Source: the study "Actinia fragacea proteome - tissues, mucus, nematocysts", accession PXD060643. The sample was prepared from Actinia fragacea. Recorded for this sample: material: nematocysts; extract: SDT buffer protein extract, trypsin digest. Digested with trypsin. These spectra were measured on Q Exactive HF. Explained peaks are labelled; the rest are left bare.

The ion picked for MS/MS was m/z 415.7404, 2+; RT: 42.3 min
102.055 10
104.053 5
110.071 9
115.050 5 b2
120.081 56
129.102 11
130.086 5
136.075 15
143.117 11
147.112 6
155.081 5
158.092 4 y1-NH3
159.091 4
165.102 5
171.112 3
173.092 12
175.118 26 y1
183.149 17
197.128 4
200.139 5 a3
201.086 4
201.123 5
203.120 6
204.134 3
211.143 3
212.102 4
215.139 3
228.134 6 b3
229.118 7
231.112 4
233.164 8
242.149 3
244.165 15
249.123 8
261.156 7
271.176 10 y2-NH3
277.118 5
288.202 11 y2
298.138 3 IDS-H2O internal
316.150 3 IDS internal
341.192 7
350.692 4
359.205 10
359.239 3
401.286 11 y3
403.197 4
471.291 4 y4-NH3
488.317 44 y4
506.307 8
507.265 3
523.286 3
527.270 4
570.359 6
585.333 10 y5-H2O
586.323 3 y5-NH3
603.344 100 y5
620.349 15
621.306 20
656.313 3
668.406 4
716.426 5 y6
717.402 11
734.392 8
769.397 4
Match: GGIDSILR (99%)
PTMs: none
Molecular formula: C35H63N11O12
Monoisotopic mass: 829.4658 Da
Intensity explained: 40%
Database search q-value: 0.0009
From protein: Peroxidasin homolog (LOC116288916, A0A6P8H817)